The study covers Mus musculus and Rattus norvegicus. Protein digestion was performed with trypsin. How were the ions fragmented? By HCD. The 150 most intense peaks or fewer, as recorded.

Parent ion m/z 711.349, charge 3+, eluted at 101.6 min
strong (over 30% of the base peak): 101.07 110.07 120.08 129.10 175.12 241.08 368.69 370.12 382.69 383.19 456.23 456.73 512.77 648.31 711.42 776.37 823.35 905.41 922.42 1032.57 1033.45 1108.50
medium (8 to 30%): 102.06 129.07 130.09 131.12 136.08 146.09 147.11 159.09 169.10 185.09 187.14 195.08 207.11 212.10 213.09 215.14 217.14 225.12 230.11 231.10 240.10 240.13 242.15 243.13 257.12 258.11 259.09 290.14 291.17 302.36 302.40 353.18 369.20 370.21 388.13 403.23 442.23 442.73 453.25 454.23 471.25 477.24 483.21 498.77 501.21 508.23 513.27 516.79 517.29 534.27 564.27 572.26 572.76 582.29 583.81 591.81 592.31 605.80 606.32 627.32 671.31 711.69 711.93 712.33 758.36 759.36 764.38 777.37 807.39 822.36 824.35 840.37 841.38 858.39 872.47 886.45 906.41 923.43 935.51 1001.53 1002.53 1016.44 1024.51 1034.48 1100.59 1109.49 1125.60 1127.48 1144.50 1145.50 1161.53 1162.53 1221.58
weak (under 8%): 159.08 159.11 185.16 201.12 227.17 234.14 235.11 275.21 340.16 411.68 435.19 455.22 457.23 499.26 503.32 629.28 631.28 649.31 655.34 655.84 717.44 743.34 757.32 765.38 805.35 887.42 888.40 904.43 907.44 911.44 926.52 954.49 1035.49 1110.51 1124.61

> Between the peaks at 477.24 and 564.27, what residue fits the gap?
The residue matching the gap of 87.03 is serine (S), residue mass 87.03.

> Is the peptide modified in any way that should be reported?
No, none to report.

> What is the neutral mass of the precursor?
(m/z − 1.00728) × 3 = 2131.025 Da.

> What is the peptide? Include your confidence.
RADQVGHFLWVGSDSWGSK
Conf.: near certain, 99%
Alternatives: none

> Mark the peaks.
y1	147.11
y2	234.14
y3	291.17
y4	477.24
y5	564.27
y6^2	340.16
y8	823.35
y9	922.42
y10	1108.50
y11	1221.58
b6	627.32
b7	764.38
b7^2	382.69
b8	911.44
b8^2	456.23
b9^2	512.77
b10^2	605.80
b11^2	655.34
y1-H2O	129.10
y1-NH3	130.09
y8-H2O	805.35
b14-NH3^2	776.37
imm Q	101.07
imm H	110.07
imm F	120.08
imm W	159.09
b7^2 isotope	383.19
b8^2 isotope	456.73
b8^2 2nd isotope	457.23
b9^2 isotope	513.27
b11^2 isotope	655.84
b7 isotope	765.38
y8 isotope	824.35
y9 isotope	923.43
y10 isotope	1109.49
y10 2nd isotope	1110.51
Looks chimeric with: FSAEKPVIEVPSMTILDKK/3 at m/z 711.39, with b2 235.11, y2 275.21, b4 435.19, y4 503.32, y6 717.44, y8 935.51, b9 1001.53, y9 1032.57, b10 1100.59